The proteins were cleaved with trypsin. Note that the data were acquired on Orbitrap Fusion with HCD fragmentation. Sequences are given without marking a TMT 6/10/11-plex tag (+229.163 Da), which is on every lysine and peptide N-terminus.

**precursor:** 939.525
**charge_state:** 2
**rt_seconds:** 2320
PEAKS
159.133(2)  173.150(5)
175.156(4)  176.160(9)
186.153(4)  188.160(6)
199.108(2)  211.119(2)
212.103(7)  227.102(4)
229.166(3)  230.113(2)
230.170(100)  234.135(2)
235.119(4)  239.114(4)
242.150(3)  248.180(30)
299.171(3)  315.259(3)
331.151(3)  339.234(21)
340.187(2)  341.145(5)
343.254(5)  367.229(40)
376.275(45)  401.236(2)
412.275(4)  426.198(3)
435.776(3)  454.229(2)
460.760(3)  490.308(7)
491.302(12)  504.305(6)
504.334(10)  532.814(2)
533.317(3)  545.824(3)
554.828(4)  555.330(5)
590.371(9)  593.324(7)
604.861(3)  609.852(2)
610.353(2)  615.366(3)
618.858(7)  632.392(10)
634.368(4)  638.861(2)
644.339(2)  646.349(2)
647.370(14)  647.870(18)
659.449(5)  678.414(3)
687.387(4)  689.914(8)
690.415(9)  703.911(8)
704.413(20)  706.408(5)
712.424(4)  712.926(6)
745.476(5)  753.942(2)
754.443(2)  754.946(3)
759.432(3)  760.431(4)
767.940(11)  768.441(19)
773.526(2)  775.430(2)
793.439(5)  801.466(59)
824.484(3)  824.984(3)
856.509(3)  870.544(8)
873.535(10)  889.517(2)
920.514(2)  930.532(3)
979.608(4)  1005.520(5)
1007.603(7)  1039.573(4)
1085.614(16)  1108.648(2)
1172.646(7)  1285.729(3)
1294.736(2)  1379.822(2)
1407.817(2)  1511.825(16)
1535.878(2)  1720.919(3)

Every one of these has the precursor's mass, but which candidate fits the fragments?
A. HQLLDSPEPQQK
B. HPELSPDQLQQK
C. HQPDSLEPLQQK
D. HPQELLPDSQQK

Option: B; peptide: HPELSPDQLQQK. Count of matched b and y ions: 5 for A, 14 for B, 6 for C and 5 for D.

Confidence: 99%
Identified fragments:
376.28 → y_1 +K
504.33 → y_2 +Q
632.39 → y_3 +Q
745.48 → y_4 +L
873.54 → y_5 +Q
1085.61 → y_7 +PD
1172.65 → y_8 +S
1285.73 → y_9 +L
1511.83 → y_11 +PE
367.23 → b_1 +H
593.32 → b_3 +PE
706.41 → b_4 +L
793.44 → b_5 +S
1005.52 → b_7 +PD
615.37 → y_3-NH3
856.51 → y_5-NH3
634.37 → y_9-H2O 2+
775.43 → b_5-H2O
339.23 → a_1
678.41 → a_4
340.19 → int(PEL)
341.15 → int(PDQ)
454.23 → int(PDQL)
230.17 → cleaved tag